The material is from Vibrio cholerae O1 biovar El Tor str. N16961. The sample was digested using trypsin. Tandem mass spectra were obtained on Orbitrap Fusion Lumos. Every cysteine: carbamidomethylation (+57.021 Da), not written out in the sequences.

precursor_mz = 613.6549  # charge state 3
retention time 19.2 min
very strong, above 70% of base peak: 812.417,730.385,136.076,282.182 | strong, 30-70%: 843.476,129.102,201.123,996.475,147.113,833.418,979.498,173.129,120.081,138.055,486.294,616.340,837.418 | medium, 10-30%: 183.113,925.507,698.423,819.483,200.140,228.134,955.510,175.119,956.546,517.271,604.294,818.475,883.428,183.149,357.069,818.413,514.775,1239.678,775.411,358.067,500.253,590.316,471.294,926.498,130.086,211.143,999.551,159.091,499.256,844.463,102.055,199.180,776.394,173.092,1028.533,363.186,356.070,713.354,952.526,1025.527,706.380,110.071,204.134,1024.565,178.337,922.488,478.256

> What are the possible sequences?
NNENKPWIINVQNQK (99%)

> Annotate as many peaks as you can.
* 730.385 = y6
* 843.476 = y7
* 129.102 = y1-H2O
* 996.475 = b8
* 147.113 = y1
* 616.340 = y5
* 956.546 = y8
* 517.271 = y4
* 1239.678 = y10
* 500.253 = y4-NH3
* 130.086 = y1-NH3
* 159.091 = immonium W
* 102.055 = immonium E
* 713.354 = y6-NH3

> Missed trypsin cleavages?
The peptide contains none.

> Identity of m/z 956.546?
m/z 956.546 is assigned as y8, that is, the last 8 residues (IINVQNQK), charge 1+.

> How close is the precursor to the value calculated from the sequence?
theoretical_mz=613.6551; error=-0.3 ppm.